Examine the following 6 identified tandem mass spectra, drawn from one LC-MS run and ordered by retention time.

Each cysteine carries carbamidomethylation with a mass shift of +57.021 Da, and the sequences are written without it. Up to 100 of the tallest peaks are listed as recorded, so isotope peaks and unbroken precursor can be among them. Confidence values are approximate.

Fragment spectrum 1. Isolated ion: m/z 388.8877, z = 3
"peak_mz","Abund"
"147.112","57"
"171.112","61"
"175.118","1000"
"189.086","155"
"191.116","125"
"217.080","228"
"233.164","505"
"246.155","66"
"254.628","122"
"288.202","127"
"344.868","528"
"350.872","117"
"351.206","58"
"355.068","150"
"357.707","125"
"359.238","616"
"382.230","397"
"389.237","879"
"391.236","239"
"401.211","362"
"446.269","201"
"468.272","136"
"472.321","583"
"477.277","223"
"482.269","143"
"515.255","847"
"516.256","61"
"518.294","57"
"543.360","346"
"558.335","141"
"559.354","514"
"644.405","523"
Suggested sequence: GGPTAHTAILAR
Estimated confidence: 0.99
PTMs: none | Mass error: +0.1 ppm
Annotation:
y1	175.118
y2	246.155
y3	359.238
y4	472.321
y5	543.360
y6	644.405
y7^2+	391.236
y9^2+	477.277
y10^3+	350.872
y7-H2O^2+	382.230
y9-H2O^2+	468.272
y10^3+ 13C	351.206

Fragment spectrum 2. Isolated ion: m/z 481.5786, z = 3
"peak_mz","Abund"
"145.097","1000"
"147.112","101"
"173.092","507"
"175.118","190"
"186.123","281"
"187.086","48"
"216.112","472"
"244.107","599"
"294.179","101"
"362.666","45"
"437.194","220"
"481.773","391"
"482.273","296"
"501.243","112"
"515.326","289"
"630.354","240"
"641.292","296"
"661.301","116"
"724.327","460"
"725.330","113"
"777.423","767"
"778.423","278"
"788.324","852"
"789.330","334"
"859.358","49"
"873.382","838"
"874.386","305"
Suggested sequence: GWVVKPDGEHYR
Estimated confidence: 0.90
PTMs: none | Mass error: +2.6 ppm
Annotation:
y1	175.118
y5	661.301
y7	873.382
y7^2+	437.194
y8^2+	501.243
b2	244.107
a2	216.112
y7 13C	874.386

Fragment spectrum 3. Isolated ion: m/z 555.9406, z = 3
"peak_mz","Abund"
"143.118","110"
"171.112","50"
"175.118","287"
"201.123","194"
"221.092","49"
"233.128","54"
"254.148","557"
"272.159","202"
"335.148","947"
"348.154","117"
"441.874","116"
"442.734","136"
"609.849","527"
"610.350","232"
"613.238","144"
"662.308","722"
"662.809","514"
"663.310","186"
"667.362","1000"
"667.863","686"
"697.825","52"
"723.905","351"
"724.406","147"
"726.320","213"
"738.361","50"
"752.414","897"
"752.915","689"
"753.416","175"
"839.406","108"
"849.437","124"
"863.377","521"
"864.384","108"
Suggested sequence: ASLAPYSIHIYDCR
Estimated confidence: 0.99
PTMs: only the fixed ones | Mass error: +1.1 ppm
Annotation:
y1	175.118
y2	335.148
y4	613.238
y5	726.320
y6	863.377
y10^2+	662.308
y11^2+	697.825
b3	272.159
b3-H2O	254.148
int SL	201.123
int PYS	348.154
y10^2+ 13C	662.809
y10^2+ 13C2	663.310
y6 13C	864.384

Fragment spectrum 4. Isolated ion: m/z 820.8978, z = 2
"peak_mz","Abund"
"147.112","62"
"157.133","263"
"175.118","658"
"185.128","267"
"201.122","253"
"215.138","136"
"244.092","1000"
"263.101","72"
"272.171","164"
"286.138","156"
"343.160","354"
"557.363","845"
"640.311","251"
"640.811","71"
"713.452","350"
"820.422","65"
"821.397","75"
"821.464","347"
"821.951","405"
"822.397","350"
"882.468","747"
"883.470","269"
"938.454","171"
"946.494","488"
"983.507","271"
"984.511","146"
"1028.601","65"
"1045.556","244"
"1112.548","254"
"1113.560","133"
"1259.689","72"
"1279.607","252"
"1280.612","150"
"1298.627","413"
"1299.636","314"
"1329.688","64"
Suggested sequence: DQVWETPEGIDVPR
Estimated confidence: 0.99
PTMs: none | Mass error: -1.9 ppm
Annotation:
y1	175.118
y2	272.171
y8	882.468
y9	983.507
y10	1112.548
y11	1298.627
b2	244.092
b3	343.160
int GID	286.138
y8 13C	883.470
y9 13C	984.511
y10 13C	1113.560
y11 13C	1299.636

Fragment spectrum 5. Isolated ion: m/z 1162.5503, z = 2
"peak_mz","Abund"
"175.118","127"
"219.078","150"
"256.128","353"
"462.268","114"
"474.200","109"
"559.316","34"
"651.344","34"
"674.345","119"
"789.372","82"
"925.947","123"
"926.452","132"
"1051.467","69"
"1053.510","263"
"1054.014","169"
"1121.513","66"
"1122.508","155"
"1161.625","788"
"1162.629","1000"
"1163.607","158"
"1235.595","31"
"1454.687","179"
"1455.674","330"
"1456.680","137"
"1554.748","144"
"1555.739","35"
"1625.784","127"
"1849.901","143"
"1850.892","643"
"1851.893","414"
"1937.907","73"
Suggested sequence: AM(+15.99)PASPGAAVGYIAFDNNEAVSR
Estimated confidence: 0.99
PTMs: oxidation on M2 | Mass error: -1.8 ppm
Annotation:
y1	175.118
y7	789.372
y9	1051.467
y10	1122.508
y11	1235.595
y13	1455.674
y14	1554.748
y15	1625.784
y18	1850.892
y18^2+	925.947
y19	1937.907
y21^2+	1053.510
b2	219.078
b5	474.200
int PAS	256.128
y18^2+ 13C	926.452
y21^2+ 13C	1054.014
y13 13C	1456.680
y14 13C	1555.739
y18 13C	1851.893

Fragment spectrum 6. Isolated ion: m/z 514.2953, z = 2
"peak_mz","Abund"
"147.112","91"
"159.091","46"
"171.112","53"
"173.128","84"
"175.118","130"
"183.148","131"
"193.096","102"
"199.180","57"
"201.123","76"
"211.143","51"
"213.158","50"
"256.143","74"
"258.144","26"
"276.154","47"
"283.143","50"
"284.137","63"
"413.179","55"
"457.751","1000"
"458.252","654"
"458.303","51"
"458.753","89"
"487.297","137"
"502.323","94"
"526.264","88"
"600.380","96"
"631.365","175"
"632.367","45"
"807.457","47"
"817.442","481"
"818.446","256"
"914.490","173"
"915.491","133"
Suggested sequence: LPWELLEK
Estimated confidence: 0.99
PTMs: none | Mass error: +1.0 ppm
Annotation:
y1	147.112
y2	276.154
y4	502.323
y5	631.365
y6	817.442
y7	914.490
y7^2+	457.751
b2	211.143
b4	526.264
y2-H2O	258.144
a2	183.148
int PW-CO	256.143
int PW	284.137
int PWE	413.179
immonium W	159.091
y7^2+ 13C	458.252
y7^2+ 13C2	458.753
y5 13C	632.367
y6 13C	818.446
y7 13C	915.491

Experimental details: The sample: organism: Homo sapiens; material: dental calculus (ancient). The enzyme used for digestion was trypsin. Acquired on Q Exactive HF.